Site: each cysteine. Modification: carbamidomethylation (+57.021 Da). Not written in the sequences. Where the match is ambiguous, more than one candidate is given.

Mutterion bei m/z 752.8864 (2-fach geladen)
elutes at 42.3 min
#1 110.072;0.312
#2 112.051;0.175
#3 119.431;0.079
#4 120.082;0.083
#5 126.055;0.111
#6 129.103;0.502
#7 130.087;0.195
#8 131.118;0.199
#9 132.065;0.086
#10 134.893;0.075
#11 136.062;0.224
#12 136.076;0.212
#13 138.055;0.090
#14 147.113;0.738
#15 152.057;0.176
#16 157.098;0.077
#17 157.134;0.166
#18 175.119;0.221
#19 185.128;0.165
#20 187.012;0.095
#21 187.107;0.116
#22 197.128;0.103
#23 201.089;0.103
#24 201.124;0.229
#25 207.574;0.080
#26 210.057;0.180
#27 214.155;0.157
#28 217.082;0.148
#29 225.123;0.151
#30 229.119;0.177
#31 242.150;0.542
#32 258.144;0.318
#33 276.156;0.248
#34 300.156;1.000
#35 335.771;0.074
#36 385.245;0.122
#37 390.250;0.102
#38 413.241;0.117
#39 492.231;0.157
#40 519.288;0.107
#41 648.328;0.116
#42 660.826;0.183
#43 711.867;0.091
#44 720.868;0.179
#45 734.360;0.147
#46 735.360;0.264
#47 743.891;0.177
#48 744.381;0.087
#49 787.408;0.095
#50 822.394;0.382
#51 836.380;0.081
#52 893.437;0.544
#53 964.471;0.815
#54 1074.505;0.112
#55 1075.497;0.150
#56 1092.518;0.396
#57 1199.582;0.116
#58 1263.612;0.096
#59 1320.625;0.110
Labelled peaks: 147.113 = y1, 390.250 = y3, 519.288 = y4, 648.328 = y5, 735.360 = y6, 822.394 = y7, 893.437 = y8, 964.471 = y9, 1092.518 = y10, 1320.625 = y12, 660.826 = y12^2+, 185.128 = b2, 300.156 = b3, 413.241 = b4, 129.103 = y1-H2O, 130.087 = y1-NH3, 1074.505 = y10-H2O, 1075.497 = y10-NH3, 157.134 = a2, 385.245 = a4, 743.891 = precursor-H2O^2+, 744.381 = precursor-NH3^2+, 201.124 = int DL-CO, 214.155 = int LQ-CO, 217.082 = int SE, 229.119 = int DL, 242.150 = int LQ
Match: LADLQAASSEESRK
Probability correct: 99%
Molecular formula: C61H105N19O25 | Precursor error: +3.6 ppm | Share of listed intensity explained: 63% | Bonds covered: 11 of 13 | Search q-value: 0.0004 | Protein match: Ubiquinol-cytochrome-c reductase complex assembly factor 2 (CELE_Y48A5A.3, G4SP89) | Protein positions: 83-96 | Neutral mass: 1503.758 Da | Order not shown by the fragments: L1-A2, S12-R13

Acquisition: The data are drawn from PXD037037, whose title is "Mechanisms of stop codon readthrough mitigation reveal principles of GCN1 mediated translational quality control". The study's record names Caenorhabditis elegans and Homo sapiens. The digesting enzyme was trypsin. Instrument: Q Exactive HF (fragmentation by HCD).